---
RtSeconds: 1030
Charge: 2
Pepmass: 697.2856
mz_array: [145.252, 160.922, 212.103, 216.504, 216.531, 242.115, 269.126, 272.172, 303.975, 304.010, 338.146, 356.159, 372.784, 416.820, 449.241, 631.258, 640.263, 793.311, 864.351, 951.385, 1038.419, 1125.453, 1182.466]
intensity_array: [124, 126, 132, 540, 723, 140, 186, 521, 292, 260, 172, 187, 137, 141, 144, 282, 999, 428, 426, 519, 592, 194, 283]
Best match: no reliable match
Measured neutral mass: 1392.557 Da

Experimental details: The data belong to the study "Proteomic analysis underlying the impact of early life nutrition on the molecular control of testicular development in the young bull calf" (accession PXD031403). The specimen is from Bos taurus. Experimental condition: material: testes parenchyma. The peptides come from proteins digested with trypsin. The fragmentation method was HCD, and the measurements were made on Q Exactive.